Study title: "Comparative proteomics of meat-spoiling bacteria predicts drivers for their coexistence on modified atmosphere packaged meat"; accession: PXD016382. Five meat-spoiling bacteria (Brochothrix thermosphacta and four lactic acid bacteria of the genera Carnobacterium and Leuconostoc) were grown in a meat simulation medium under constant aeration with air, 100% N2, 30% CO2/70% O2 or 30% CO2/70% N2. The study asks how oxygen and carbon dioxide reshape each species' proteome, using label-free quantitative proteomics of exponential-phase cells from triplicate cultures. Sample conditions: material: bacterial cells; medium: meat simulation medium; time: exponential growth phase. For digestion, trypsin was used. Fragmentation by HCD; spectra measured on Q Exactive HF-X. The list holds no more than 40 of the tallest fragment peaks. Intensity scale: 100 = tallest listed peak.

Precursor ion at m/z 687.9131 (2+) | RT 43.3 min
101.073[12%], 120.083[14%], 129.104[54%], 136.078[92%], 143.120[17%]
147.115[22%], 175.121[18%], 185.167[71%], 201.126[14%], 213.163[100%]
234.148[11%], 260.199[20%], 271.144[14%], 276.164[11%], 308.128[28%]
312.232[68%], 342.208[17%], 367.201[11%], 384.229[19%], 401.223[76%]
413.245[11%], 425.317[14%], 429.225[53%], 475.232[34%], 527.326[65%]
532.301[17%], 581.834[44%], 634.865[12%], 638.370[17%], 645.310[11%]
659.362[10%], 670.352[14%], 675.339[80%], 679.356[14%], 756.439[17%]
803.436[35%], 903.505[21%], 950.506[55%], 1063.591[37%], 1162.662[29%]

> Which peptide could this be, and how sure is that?
VIVLFKPSSQEK (confidence 99%)

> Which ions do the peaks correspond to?
| m/z | ion |
|---|---|
| 213.163 | b2 |
| 675.339 | y6 |
| 185.167 | a2 |
| 312.232 | b3 |
| 950.506 | y8 |
| 129.104 | y1-H2O |
| 581.834 | y10^2 |
| 1063.591 | y9 |
| 803.436 | y7 |
| 1162.662 | y10 |
| 147.115 | y1 |
| 532.301 | y9^2 |
| 425.317 | b4 |
| 120.083 | imm. F |
| 101.073 | imm. Q |
Another precursor seems to contribute: SGYYFTQPPVSK (2+, m/z 687.35): y2 234.148, b3 308.128, y5 527.326, y7 756.439, y8 903.505